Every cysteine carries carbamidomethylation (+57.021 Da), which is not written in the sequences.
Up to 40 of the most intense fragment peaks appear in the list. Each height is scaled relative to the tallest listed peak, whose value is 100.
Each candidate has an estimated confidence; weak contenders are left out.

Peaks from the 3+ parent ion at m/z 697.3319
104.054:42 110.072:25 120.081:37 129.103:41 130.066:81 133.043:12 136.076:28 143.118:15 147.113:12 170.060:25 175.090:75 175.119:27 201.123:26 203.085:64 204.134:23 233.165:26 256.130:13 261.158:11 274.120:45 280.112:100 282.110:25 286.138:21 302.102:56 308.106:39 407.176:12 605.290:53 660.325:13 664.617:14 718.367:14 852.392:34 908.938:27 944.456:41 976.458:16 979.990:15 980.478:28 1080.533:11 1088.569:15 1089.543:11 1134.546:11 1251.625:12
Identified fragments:
ion	m/z
y(1)	147.113
y(2)	204.134
y(6)	605.290
y(7)	718.367
y(10)	1088.569
y(11)	1251.625
y(15)++	852.392
y(16)++	908.938
y(17)++	944.456
y(18)++	979.990
b(2)	203.085
b(3)	274.120
y(1)-H2O	129.103
a(2)	175.090
imm. M	104.054
imm. H	110.072
imm. Y	136.076
Putative IDs:
- MAALDAEHYLQEIGSQEGK (0.99)
Formula: C89H140N24O32S | Mass error: -2.3 ppm | Intensity explained: 47% | Cleavages seen: 10 of 18 | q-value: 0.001 | Specificity: one end was not made by the enzyme | Residues the ladder does not order: D5-H8, L10-E12, G14-E17

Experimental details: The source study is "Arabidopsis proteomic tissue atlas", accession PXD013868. This one is from Arabidopsis thaliana. Sample details: strain: Columbia-0; genotype: wild type. The enzyme used for digestion was trypsin. Data were collected with HCD fragmentation on Q Exactive HF.